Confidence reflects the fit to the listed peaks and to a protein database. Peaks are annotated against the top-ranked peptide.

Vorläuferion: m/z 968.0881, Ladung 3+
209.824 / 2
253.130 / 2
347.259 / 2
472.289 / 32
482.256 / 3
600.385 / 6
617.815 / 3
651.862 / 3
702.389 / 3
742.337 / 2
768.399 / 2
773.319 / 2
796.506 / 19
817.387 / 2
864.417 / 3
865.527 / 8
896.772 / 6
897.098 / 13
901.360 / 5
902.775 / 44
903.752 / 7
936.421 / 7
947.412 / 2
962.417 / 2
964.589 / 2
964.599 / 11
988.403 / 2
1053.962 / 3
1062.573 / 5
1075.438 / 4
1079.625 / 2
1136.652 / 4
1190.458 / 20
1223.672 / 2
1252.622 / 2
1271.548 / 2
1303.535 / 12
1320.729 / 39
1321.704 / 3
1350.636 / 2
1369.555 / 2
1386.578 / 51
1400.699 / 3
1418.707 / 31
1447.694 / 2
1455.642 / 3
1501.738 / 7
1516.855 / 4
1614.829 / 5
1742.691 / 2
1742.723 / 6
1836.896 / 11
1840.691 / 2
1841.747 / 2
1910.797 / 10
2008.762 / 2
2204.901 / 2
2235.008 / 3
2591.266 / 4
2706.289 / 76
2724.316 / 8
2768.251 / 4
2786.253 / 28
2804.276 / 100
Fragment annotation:
y4 472.289
y5 600.385
y7 796.506
y8 2+ 482.256
y9 1062.573
y11 2+ 617.815
y13 1418.707
b7 901.360
b8 988.403
b9 1075.438
b10 1190.458
b11 1303.535
b16 1840.691
y8-H3PO4 865.527
y9-H3PO4 964.589
y10-H3PO4 1079.625
y11-H3PO4 1136.652
y12-H3PO4 1223.672
y13-H3PO4 1320.729
y13-H2O 1400.699
y14-H3PO4 1501.738
y15-H3PO4 1614.829
b12-H3PO4 1386.578
b16-H3PO4 1742.723
b20-H3PO4 2204.901
parent-NH3 3+ 962.417
Best match: DNEEREQSSDLT(+79.97)PSGDVS(+79.97)PVKPLSR (0.99)
Elemental formula: C112H186N34O52P2; Theoretical neutral mass: 2901.2431 Da; Precursor error: -0.2 ppm; Matched intensity: 42%; From protein: Microprocessor complex subunit DGCR8 (DGCR8, Q8WYQ5); Observed mass: 2901.242 Da; Residues whose order the peaks leave open: D1-Q7, P13-S14, G15-D16, P19-V20, P22-R25

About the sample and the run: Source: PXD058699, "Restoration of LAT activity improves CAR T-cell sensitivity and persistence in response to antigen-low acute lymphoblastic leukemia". Sample source (organism): Homo sapiens. For digestion, trypsin was used. Data acquired on Q Exactive HF-X. The peak lists were processed by MaxQuant, which moves fragments of known charge to their 1+ m/z.